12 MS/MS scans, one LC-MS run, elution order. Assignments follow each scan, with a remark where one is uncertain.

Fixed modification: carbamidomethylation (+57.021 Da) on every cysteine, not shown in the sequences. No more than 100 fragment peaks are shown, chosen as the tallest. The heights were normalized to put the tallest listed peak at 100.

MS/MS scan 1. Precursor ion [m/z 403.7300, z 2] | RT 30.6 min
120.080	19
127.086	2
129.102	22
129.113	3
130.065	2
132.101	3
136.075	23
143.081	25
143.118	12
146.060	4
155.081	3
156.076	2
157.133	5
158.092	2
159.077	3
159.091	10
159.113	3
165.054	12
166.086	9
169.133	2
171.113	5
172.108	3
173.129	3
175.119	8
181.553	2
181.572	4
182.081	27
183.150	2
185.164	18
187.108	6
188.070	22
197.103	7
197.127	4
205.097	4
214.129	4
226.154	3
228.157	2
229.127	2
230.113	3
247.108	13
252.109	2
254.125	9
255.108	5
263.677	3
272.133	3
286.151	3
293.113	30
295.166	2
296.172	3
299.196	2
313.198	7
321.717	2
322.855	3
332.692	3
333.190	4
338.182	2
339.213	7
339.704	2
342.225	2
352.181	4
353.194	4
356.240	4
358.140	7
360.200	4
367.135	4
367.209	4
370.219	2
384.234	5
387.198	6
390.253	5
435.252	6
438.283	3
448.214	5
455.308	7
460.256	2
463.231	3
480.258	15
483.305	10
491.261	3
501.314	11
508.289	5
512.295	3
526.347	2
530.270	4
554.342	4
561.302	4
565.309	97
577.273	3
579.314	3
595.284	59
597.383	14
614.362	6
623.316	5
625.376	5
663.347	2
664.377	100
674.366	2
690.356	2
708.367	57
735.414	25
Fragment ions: 129.113 is immonium R; 136.075 is immonium Y; 143.081 is b2; 182.081 is y1; 295.166 is y2; 313.198 is int. VGR; 332.692 is y6²⁺; 370.219 is int. VGRG; 384.234 is int. AVGR; 491.261 is y4-NH3; 508.289 is y4; 512.295 is b6; 565.309 is y5; 597.383 is a7; 625.376 is b7; 664.377 is y6; 735.414 is y7
Potential peptides:
  AAVGRGLY (probable, 95%)
  AAVNRLY (outside chance, 5%)
Bond coverage: 6 of 7 | Protein match: WD repeat-containing protein 41 (WDR41, Q9HAD4) | Residues: 298-305 | Stretches of unproven order: R5-G6

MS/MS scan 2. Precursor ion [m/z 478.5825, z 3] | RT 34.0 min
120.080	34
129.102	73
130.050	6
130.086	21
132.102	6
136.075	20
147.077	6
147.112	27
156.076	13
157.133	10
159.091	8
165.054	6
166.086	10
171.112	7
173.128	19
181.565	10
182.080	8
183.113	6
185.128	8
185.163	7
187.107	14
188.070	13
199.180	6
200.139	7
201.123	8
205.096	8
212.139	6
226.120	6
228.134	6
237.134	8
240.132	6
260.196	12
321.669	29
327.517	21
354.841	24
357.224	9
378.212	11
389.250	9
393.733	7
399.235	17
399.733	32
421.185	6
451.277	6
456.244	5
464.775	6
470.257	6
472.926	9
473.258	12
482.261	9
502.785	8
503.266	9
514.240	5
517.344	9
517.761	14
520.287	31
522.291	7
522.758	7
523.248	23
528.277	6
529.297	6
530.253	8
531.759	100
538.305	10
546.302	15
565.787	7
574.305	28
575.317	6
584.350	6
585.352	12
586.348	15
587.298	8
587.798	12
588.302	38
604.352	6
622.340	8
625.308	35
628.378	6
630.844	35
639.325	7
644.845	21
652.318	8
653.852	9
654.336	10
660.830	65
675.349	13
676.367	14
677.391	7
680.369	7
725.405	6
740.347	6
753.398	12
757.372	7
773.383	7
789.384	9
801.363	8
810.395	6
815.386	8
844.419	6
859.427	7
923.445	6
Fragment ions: 120.080 is immonium F; 157.133 is a2; 166.086 is y1; 185.128 is b2; 503.266 is y4-NH3; 520.287 is y4; 625.308 is y10²⁺; 652.318 is y11-NH3²⁺; 660.830 is y11²⁺; 676.367 is y6; 740.347 is b6-H2O; 815.386 is b7
Potential peptides:
  IACRQEGVPRTF (probable, 95%)
Bond coverage: 6 of 11 | Protein match: Transcription initiation factor IIB (GTF2B, Q00403) | Residues: 166-177 | Stretches of unproven order: C3-E6, P9-T11

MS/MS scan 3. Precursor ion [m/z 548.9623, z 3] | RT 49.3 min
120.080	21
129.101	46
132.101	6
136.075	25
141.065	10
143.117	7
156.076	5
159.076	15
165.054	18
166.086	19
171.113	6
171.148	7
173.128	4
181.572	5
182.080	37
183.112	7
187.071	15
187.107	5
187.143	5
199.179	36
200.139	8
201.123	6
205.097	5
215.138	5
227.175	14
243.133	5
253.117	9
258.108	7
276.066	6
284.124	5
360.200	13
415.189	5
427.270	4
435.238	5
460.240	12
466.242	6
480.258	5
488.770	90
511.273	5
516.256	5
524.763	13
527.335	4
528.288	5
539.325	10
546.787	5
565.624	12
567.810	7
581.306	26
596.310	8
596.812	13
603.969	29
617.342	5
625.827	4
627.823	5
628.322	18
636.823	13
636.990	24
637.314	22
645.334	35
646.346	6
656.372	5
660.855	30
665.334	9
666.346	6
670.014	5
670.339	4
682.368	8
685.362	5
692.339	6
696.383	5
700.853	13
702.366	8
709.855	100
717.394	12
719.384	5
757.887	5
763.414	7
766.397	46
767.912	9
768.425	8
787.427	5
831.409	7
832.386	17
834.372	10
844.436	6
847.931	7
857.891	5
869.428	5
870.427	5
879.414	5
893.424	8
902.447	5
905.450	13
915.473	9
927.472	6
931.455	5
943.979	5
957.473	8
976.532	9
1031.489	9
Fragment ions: 136.075 is immonium Y; 182.080 is y1; 199.179 is a2; 227.175 is b2; 360.200 is y5²⁺; 460.240 is y7²⁺; 466.242 is y3; 516.256 is y8-NH3²⁺; 524.763 is y8²⁺; 581.306 is y9²⁺; 636.823 is y10-NH3²⁺; 645.334 is y10²⁺; 700.853 is y11-H2O²⁺; 702.366 is y5-NH3; 709.855 is y11²⁺; 757.887 is y12-NH3²⁺; 766.397 is y12²⁺; 831.409 is y6-NH3; 902.447 is y7-NH3; 1031.489 is y8-NH3
Potential peptides:
  LLEQIEAEPRRQY (secure, 99%)
Bond coverage: 9 of 12 | Protein match: Cullin-associated NEDD8-dissociated protein 2 (CAND2, O75155) | Residues: 900-912 | Stretches of unproven order: A7-E8, P9-R10, R11-Q12

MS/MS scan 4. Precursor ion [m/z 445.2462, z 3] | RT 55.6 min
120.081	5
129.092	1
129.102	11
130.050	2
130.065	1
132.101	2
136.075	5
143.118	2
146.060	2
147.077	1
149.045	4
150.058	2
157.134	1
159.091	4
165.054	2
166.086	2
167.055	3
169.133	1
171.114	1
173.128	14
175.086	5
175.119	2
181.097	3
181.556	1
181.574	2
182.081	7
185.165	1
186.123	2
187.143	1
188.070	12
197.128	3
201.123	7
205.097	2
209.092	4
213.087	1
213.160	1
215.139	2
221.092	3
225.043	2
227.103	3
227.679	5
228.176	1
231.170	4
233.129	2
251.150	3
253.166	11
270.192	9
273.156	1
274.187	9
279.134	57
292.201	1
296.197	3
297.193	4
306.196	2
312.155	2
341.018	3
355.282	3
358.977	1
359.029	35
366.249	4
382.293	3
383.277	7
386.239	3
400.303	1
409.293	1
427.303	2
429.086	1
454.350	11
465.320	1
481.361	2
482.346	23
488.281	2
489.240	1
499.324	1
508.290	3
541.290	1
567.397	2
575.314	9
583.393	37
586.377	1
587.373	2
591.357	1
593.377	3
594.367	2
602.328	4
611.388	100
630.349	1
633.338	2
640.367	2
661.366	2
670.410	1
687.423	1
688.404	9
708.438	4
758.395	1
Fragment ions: no assignments
Potential peptides: unknown

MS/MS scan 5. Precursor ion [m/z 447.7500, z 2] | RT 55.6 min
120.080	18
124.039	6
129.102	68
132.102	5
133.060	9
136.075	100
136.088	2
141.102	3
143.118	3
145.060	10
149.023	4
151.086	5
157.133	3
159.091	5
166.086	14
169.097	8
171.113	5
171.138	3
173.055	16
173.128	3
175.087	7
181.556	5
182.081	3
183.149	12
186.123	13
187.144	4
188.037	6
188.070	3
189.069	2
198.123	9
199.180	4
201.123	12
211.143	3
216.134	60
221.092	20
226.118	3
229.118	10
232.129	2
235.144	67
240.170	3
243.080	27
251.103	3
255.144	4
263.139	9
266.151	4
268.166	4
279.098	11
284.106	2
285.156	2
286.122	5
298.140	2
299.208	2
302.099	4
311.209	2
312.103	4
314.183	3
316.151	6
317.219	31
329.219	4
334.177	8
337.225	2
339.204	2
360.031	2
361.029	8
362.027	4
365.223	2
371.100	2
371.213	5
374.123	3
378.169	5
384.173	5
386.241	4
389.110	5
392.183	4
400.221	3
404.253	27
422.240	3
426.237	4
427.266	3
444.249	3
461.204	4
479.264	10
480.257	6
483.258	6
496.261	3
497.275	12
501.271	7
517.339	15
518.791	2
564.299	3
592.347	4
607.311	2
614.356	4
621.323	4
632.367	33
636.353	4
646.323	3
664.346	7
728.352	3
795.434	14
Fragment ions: 132.102 is y1; 136.075 is immonium Y; 171.113 is y2-H2O; 235.144 is a2; 263.139 is b2; 298.140 is int. DLS-H2O; 299.208 is y3-H2O; 311.209 is int. LSK-H2O; 316.151 is int. DLS; 317.219 is y3; 329.219 is int. LSK; 378.169 is b3; 386.241 is y4-H2O; 392.183 is int. YDL; 404.253 is y4; 444.249 is int. DLSK; 517.339 is y5; 614.356 is y6-H2O; 632.367 is y6; 795.434 is y7
Potential peptides:
  VYDLSKGL (secure, 98%)
Bond coverage: 6 of 7 | Protein match: Desumoylating isopeptidase 1 (DESI1, Q6ICB0) | Residues: 13-20 | Stretches of unproven order: K6-G7

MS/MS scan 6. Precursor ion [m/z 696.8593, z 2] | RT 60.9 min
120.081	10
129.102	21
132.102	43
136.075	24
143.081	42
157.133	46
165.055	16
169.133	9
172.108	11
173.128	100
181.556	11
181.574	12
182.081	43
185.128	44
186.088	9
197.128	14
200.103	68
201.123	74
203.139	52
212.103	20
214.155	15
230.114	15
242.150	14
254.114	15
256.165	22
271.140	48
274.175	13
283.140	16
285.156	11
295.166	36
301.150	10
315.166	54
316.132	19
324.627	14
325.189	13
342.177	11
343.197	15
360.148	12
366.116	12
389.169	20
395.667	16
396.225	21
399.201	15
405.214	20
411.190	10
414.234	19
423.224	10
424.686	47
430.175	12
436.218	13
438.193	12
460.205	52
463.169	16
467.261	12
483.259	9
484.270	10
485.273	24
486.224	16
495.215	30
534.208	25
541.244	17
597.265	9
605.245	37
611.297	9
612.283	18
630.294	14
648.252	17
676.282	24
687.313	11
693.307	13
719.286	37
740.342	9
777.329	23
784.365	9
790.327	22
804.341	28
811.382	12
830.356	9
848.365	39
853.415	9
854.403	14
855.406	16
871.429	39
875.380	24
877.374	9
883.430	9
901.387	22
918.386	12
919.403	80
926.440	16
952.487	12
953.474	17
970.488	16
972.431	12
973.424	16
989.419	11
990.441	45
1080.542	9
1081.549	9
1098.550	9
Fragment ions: 136.075 is immonium Y; 157.133 is a2; 182.081 is y1; 185.128 is b2; 212.103 is int. ASA-H2O; 230.114 is int. ASA; 256.165 is b3; 271.140 is int. NGV; 285.156 is int. GVQ; 295.166 is y2; 301.150 is int. ASAA; 325.189 is b4-H2O; 343.197 is b4; 396.225 is b5-H2O; 399.201 is int. QNGV; 405.214 is y3-H2O; 414.234 is b5; 423.224 is y3; 467.261 is b6-H2O; 485.273 is b6; 853.415 is b10-H2O; 854.403 is b10-NH3; 871.429 is b10; 952.487 is b11-H2O; 953.474 is b11-NH3; 970.488 is b11; 1080.542 is b12-H2O; 1081.549 is b12-H2O iso1; 1098.550 is b12
Potential peptides:
  ALASAASQNGVQIY (secure, 99%)
Bond coverage: 9 of 13 | Protein match: Pyruvate dehydrogenase phosphatase regulatory subunit, mitochondrial (PDPR, Q8NCN5) | Residues: 194-207 | Stretches of unproven order: A1-L2, S7-G10
Probably co-isolated: SINPAM[+15.9949]M[+15.9949]AAAQAAL (2+), giving 132.102 is y1; 201.123 is b2; 203.139 is y2; 274.175 is y3; 315.166 is b3; 483.259 is b5; 630.294 is b6; 777.329 is b7; 848.365 is b8; 919.403 is b9; 990.441 is b10

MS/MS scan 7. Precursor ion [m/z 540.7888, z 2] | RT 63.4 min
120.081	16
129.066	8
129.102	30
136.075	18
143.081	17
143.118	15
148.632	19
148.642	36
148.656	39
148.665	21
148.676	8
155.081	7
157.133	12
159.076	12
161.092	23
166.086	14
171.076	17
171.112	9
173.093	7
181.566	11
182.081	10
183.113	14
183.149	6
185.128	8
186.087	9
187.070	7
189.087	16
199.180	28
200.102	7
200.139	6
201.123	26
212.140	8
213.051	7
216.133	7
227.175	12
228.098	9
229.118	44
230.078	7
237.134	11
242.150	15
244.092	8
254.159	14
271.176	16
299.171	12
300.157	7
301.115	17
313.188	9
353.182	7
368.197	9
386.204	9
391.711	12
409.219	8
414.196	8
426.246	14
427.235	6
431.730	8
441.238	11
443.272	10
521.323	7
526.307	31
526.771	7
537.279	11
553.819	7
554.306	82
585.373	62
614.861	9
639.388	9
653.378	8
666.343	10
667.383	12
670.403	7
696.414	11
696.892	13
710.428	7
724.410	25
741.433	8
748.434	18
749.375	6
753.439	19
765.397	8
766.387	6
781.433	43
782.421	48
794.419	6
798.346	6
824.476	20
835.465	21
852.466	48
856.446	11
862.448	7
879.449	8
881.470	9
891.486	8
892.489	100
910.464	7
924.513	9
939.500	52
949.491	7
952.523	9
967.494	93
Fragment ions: 136.075 is immonium Y; 161.092 is a2; 171.076 is b2-H2O; 189.087 is b2; 201.123 is y2-H2O; 228.098 is b3-H2O; 431.730 is b8²⁺; 585.373 is y5; 748.434 is y6; 835.465 is y7; 862.448 is b8; 892.489 is y8; 949.491 is b9
Potential peptides:
  STGSYPRLSL (probable, 95%)
Bond coverage: 6 of 9 | Protein match: Gamma-aminobutyric acid receptor subunit beta-2 (GABRB2, P47870) | Residues: 225-234 | Stretches of unproven order: S1-T2, P6-L8

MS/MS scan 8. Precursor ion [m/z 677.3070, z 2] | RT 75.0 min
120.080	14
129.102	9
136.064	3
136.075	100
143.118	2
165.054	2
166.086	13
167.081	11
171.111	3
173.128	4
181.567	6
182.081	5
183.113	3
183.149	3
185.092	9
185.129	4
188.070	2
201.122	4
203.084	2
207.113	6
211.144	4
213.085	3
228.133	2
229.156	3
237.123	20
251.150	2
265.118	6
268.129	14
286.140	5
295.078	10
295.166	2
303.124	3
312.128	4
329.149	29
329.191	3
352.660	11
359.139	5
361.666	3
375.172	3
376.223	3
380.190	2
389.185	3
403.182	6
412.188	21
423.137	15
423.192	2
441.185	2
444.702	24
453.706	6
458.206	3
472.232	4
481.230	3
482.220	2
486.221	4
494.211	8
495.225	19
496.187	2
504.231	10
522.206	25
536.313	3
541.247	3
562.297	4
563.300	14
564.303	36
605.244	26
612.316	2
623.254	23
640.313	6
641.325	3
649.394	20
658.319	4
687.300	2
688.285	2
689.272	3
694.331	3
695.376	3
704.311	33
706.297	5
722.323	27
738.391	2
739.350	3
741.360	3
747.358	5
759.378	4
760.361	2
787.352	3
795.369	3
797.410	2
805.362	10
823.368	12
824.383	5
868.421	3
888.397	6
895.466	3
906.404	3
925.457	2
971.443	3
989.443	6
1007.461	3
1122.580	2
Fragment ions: 120.080 is immonium F; 136.075 is immonium Y; 166.086 is y1; 173.128 is int. VT-CO; 183.113 is int. VT-H2O; 201.122 is int. VT; 228.133 is int. QV; 237.123 is int. TY-CO; 265.118 is int. TY; 295.078 is b2; 329.149 is y2; 359.139 is b3-CH4SO; 375.172 is int. M[+15.9949]QV; 412.188 is y3-H2O; 423.137 is b3; 458.206 is b4-CH4SO; 494.211 is a4; 522.206 is b4; 605.244 is b5-H2O; 623.254 is b5; 658.319 is b6-CH4SO; 694.331 is a6; 704.311 is b6-H2O; 722.323 is b6; 795.369 is a7; 805.362 is b7-H2O; 823.368 is b7; 906.404 is b8-H2O; 1007.461 is b9-H2O
Potential peptides:
  M[+15.9949]M[+15.9949]QVTVTTTYF (secure, 99%)
Bond coverage: 8 of 10 | Protein match: Transmembrane protein 106B (TMEM106B, Q9NUM4) | Residues: 227-237 | Stretches of unproven order: none

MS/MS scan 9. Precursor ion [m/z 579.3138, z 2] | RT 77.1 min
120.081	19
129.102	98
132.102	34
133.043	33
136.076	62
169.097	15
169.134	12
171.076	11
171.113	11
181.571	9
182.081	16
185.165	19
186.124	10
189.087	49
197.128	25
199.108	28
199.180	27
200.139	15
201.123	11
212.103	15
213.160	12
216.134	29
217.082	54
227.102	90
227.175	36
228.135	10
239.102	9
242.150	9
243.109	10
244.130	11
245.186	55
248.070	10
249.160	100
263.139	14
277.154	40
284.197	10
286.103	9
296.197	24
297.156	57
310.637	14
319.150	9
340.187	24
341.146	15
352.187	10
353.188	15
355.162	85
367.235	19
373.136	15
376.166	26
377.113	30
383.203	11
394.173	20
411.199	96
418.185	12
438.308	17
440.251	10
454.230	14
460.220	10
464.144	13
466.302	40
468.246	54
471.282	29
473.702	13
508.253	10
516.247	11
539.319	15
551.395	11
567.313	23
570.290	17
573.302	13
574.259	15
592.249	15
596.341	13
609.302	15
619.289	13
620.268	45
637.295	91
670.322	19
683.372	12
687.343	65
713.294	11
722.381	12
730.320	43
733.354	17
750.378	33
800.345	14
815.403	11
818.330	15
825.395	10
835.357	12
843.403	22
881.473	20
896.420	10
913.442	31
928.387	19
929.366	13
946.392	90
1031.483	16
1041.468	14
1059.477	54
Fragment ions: 132.102 is y1; 136.076 is immonium Y; 227.175 is y2-H2O; 245.186 is y2; 249.160 is a2; 277.154 is b2; 471.282 is y4; 567.313 is y5-H2O; 573.302 is b5; 670.322 is b6-NH3; 687.343 is b6; 881.473 is y8; 896.420 is b8-NH3; 913.442 is b8
Potential peptides:
  IYPAQNPELL (probable, 90%)
Bond coverage: 5 of 9 | Protein match: NAD(P) transhydrogenase, mitochondrial (NNT, Q13423) | Residues: 155-164 | Stretches of unproven order: I1-Y2, P3-Q5, P7-E8

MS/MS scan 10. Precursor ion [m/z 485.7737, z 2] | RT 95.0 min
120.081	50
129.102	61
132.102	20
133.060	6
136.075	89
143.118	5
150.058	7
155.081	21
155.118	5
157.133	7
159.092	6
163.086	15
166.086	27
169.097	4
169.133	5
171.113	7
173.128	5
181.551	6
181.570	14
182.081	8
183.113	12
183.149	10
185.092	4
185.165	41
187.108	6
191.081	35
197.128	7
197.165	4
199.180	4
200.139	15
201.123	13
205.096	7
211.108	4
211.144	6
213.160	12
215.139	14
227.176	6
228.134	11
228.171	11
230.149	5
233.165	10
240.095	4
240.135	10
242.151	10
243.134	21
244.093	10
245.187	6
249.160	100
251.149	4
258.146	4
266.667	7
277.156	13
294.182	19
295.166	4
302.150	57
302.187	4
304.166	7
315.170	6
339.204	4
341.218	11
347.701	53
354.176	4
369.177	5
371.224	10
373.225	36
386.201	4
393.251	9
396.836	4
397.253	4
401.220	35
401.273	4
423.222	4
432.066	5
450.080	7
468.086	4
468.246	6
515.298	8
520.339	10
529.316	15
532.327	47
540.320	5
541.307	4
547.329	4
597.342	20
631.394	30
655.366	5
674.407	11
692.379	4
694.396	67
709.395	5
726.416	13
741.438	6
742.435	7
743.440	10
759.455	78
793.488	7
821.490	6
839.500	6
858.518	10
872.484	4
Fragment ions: 120.081 is immonium F; 136.075 is immonium Y; 166.086 is y1; 249.160 is a2; 277.156 is b2; 294.182 is y2; 302.150 is int. PGF; 304.166 is int. GFV; 347.701 is y6²⁺; 393.251 is y3; 401.220 is int. PGFV; 529.316 is int. PGFVK; 540.320 is y4; 597.342 is y5; 694.396 is y6
Potential peptides:
  YLPGFVKF (secure, 98%)
Bond coverage: 6 of 7 | Protein match: 26S proteasome non-ATPase regulatory subunit 5 (PSMD5, Q16401) | Residues: 269-276 | Stretches of unproven order: Y1-L2

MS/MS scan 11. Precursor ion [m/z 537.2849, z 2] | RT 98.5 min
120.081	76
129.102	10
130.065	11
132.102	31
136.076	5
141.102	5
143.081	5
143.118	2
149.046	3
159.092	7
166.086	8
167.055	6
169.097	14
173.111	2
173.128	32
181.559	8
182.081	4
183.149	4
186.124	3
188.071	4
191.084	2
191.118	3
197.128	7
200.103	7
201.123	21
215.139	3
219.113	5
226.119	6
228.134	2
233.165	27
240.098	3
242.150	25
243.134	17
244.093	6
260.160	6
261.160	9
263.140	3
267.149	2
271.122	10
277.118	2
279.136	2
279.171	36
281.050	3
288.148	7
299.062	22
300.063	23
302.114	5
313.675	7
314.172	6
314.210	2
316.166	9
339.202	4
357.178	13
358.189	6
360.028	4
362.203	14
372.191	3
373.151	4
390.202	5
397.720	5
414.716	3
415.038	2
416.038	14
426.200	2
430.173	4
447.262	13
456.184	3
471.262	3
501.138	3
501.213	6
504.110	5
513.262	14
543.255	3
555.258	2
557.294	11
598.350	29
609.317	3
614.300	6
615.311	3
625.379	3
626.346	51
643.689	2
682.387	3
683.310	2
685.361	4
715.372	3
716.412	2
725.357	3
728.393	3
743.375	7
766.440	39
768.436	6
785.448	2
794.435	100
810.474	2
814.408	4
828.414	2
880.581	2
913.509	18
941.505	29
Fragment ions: 132.102 is y1; 159.092 is immonium W; 173.128 is a2; 201.123 is b2; 242.150 is y2-H2O; 243.134 is y2-NH3; 260.160 is y2; 314.172 is y3-NH3; 314.210 is b3; 557.294 is b5; 715.372 is a6; 725.357 is b6-H2O; 743.375 is b6; 814.408 is b7
Potential peptides:
  TVIQDWAQL (probable, 95%)
Bond coverage: 6 of 8 | Protein match: tRNA (uracil-5-)-methyltransferase homolog A (TRMT2A, Q8IZ69) | Residues: 422-430 | Stretches of unproven order: T1-V2, Q4-D5

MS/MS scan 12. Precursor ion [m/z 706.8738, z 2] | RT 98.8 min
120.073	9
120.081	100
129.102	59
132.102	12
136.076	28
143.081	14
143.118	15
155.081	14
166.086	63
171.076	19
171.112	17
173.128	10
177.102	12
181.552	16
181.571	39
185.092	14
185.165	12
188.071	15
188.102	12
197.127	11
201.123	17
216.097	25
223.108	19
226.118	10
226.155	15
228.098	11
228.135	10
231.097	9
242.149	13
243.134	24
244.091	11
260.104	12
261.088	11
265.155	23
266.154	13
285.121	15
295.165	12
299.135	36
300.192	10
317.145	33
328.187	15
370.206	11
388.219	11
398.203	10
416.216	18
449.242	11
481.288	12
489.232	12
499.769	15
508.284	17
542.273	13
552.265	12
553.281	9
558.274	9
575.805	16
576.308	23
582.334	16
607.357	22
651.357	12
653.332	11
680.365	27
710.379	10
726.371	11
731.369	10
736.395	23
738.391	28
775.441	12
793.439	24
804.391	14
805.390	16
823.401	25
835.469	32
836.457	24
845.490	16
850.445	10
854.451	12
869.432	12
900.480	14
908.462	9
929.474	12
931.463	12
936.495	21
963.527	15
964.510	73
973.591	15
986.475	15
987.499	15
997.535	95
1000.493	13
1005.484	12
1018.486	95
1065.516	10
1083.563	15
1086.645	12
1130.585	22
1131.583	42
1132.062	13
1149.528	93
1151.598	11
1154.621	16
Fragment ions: 120.081 is immonium F; 166.086 is y1; 173.128 is a2; 201.123 is b2; 265.155 is y2; 328.187 is int. VEV; 449.242 is y4; 508.284 is b5; 607.357 is b6; 736.395 is b7; 835.469 is b8; 964.510 is b9; 1130.585 is b11-H2O
Potential peptides:
  SLGLHVEVEPSVF (secure, 98%)
Bond coverage: 8 of 12 | Protein match: Trafficking protein particle complex subunit 9 (TRAPPC9, Q96Q05) | Residues: 877-889 | Stretches of unproven order: S1-L2, G3-H5, P10-S11

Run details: The biological material was derived from Homo sapiens. Digestion was done with chymotrypsin. Fragmentation by HCD; spectra measured on Orbitrap Eclipse.